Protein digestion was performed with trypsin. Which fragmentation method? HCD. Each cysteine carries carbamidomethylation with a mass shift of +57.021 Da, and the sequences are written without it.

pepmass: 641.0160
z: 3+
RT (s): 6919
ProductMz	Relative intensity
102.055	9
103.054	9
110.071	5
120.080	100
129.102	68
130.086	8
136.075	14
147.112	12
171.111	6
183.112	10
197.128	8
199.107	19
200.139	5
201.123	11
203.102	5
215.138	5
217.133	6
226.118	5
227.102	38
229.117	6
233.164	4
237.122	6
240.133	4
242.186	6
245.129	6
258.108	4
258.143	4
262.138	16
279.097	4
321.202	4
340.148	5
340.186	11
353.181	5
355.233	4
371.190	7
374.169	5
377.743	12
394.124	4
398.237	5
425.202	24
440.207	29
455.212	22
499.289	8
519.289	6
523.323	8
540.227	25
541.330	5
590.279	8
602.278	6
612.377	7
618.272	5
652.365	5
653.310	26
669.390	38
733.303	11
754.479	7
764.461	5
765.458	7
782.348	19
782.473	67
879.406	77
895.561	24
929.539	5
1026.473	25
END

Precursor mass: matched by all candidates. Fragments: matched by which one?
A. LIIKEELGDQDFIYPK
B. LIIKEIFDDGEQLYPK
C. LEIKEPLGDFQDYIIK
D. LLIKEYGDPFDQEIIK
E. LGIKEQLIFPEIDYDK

E
Per candidate, the matched b and y ions number 1 for A, 1 for B, 1 for C, 1 for D and 14 for E.

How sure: 0.99
Peak labels: {"y1": 147.112, "y2": 262.138, "y3": 425.202, "y4": 540.227, "y5": 653.310, "y6": 782.348, "y7": 879.406, "y7²⁺": 440.207, "y8": 1026.473, "b2": 171.111, "b5": 541.330, "b6": 669.390, "b7": 782.473, "b8": 895.561, "y1-H2O": 129.102, "y1-NH3": 130.086, "b5-H2O": 523.323, "b6-NH3": 652.365, "b7-H2O": 764.461, "a7": 754.479, "int. PE-CO": 199.107, "int. ID-CO": 201.123, "int. FP-CO": 217.133, "int. PE": 227.102, "int. ID": 229.117, "int. KE-H2O": 240.133, "int. IK": 242.186, "int. FP": 245.129, "int. EQ": 258.108, "int. KE": 258.143, "int. DY": 279.097, "int. PEI": 340.186, "int. EQL-H2O": 353.181, "int. QLI": 355.233, "int. EQL": 371.190, "int. FPE": 374.169, "int. DYD": 394.124, "int. PEID": 455.212, "int. PEIDY": 618.272, "int. PEIDYD": 733.303, "E immonium": 102.055, "F immonium": 120.080, "Y immonium": 136.075}